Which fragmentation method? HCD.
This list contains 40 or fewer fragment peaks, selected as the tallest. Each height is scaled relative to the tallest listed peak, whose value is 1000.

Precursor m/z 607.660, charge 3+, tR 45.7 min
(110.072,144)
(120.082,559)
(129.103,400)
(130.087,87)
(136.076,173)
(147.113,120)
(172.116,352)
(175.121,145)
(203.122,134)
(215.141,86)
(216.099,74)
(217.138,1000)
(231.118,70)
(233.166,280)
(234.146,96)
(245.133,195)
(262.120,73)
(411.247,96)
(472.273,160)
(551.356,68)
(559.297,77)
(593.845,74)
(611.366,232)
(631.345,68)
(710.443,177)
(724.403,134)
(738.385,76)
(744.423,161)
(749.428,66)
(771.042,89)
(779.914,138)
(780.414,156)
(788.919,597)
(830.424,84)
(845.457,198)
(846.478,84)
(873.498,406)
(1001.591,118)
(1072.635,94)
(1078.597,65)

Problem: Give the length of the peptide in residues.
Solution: Residue count: 15.

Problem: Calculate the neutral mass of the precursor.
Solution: That works out to 1819.958 Da: (m/z − 1.00728) × 3.

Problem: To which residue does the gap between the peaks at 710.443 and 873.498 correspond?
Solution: The distance between the peaks is 163.055, which fits the residue mass of tyrosine (Y), 163.063.

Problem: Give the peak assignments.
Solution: y1 (175.121); y3 (411.247); y5 (611.366); y6 (710.443); y7 (873.498); y8 (1001.591); y9 (1072.635); y10++ (593.845); y12++ (724.403); y13++ (788.919); y14++ (845.457); b2 (245.133); y13-H2O++ (779.914); y13-NH3++ (780.414); a2 (217.138); int NF (262.120); imm(H) (110.072); imm(F) (120.082); imm(Y) (136.076)

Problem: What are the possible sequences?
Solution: MIENFNAKYVSLHVR
Est. probability: 99%

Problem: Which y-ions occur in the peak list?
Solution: y1, y3, y5, y6, y7, y8, y9, y10, y12, y13 and y14.

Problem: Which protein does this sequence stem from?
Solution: N-alpha-acetyltransferase 10 (NAA10, P41227), residues 98 to 112 (other genes whose proteins hold it: 1).